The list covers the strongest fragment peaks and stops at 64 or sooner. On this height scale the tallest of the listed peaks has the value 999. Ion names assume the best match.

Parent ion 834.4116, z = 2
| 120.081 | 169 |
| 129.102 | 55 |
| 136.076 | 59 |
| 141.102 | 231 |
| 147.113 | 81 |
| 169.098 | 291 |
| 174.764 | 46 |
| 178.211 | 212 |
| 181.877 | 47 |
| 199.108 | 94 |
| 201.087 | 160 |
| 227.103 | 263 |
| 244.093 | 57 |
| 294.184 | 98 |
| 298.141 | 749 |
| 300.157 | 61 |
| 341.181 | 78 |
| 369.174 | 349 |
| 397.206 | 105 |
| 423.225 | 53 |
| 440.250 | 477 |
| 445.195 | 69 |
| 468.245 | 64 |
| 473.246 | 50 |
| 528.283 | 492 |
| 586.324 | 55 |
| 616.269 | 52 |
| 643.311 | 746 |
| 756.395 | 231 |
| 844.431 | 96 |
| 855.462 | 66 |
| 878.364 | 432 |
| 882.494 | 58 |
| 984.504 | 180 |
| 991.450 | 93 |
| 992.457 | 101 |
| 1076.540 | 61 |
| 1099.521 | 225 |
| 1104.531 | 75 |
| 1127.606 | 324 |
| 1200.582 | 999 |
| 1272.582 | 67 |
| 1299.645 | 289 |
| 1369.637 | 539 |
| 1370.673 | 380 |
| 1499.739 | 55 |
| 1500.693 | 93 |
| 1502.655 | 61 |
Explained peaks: y1 = 147.113; y2 = 294.184; y4 = 528.283; y5 = 643.311; y6 = 756.395; y7 = 855.462; y8 = 984.504; y9 = 1099.521; y10 = 1200.582; y11 = 1299.645; y12 = 1370.673; y13 = 1499.739; b2 = 169.098; b3 = 298.141; b4 = 369.174; b5 = 468.245; y1-H2O = 129.102; a2 = 141.102; a4 = 341.181; a5 = 440.250; internal PE-CO = 199.108; internal EA = 201.087; internal PE = 227.103; internal EAV = 300.157; internal PEAV = 397.206; internal VTDE = 445.195; immonium F = 120.081
Best candidate: APEAVTDEVIN[Deamidated]SFFK [0.99]
Modified residues: deamidation on N11
Calculated monoisotopic mass: 1666.8090 Da
Mass error: -0.2 ppm
Matched intensity: 73%
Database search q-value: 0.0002
Source protein: Uncharacterized protein LOC113501406 (LOC113501406, A0A7E5WC74)
Protein's organism: Trichoplusia ni
Neutral mass: 1666.809 Da
Order not fixed by the main ion series: A1-P2, S12-F13

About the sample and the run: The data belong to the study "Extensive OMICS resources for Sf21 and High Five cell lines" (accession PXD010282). The study covers Spodoptera frugiperda and Trichoplusia ni. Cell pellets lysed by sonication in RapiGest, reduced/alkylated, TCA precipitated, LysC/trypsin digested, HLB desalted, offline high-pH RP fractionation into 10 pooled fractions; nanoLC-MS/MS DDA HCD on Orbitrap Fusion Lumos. Sample details: strain: High Five; material: cells; extract: tryptic peptides, high pH reversed-phase prefractionated; method: MaxQuant Andromeda peak list, HCD FTMS. The peptides come from proteins digested with trypsin. Fragment m/z values are singly charged equivalents where a charge could be assigned, and as recorded otherwise.